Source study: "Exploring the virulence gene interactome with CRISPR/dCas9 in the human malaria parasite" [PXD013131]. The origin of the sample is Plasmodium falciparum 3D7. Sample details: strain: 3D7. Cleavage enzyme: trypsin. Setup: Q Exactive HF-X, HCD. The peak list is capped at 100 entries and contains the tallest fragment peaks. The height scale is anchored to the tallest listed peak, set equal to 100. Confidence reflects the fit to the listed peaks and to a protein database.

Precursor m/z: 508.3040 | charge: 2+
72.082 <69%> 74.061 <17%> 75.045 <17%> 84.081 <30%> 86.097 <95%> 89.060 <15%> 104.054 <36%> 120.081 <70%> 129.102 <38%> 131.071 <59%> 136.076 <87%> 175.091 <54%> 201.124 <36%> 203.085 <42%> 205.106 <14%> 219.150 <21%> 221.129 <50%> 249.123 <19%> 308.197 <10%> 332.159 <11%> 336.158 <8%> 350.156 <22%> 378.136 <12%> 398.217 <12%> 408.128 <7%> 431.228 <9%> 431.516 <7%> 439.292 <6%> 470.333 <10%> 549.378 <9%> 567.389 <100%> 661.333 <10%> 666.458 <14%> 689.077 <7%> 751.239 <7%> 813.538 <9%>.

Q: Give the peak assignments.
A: Imm-V 72.082; Imm-K-NH3 84.081; Imm-L/I 86.097; Imm-M 104.054; Imm-F 120.081; y1-H2O 129.102; a2 175.091; b2 203.085; int(PPI) 308.197; b3 350.156; y4 470.333; y5 567.389; y6 666.458; y7 813.538

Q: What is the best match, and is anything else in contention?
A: MAFVPPIIK
Confidence: 0.99

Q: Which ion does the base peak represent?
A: m/z 567.389 is labelled y5, which refers to the last 5 residues (PPIIK), charge 1+.

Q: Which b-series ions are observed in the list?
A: b2 and b3.

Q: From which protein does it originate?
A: Alpha/beta hydrolase fold domain containing protein, putative (PF3D7_1120400, Q8IIG3), residues 83 to 91.